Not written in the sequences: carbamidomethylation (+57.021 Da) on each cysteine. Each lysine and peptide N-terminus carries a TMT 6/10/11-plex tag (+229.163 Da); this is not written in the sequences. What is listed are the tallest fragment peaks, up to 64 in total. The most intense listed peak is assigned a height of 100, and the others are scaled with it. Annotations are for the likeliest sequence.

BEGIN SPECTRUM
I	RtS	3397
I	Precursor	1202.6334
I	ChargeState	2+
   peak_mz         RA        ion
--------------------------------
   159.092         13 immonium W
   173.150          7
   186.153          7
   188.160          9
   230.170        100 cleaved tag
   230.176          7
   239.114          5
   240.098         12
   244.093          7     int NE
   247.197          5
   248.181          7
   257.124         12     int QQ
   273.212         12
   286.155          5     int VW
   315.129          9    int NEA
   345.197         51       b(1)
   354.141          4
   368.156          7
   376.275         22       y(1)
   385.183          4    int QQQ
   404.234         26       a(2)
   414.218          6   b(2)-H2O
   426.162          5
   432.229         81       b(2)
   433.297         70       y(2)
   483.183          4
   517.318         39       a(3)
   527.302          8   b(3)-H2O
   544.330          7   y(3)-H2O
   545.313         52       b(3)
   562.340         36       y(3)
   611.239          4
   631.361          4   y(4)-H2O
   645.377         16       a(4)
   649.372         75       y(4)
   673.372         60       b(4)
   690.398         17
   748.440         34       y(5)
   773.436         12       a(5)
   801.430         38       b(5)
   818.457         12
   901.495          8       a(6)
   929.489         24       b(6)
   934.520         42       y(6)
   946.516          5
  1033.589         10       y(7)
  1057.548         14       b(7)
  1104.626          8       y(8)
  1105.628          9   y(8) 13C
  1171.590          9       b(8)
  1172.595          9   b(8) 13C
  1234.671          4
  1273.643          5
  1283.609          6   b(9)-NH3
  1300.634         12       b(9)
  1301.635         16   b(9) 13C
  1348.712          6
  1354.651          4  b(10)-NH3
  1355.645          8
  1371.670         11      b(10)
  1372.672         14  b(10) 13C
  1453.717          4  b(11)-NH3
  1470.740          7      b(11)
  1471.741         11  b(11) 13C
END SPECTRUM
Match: DSIQQQQNEAVWVSEGK - 0.99
Mods: only the fixed ones
Elemental formula: C98[13C]8H168N26[15N]2O35
Share of listed intensity explained: 87%
From protein: Tight junction protein 2 (Tjp2, Q9Z0U1)
Protein's organism: Mus musculus
Order taken from the database: none

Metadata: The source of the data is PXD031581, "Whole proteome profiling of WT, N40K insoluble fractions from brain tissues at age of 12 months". Organism of origin: Mus musculus. The sample: run type: fraction series; material: hippocampus; time: 12 months of age; extract: RIPA-insoluble fraction (8 M urea, 2% SDS); tmt mix: wild type and N40K transgenic; fraction: 30. Cleavage enzyme: trypsin. Instrument: Q Exactive HF (fragmentation by HCD).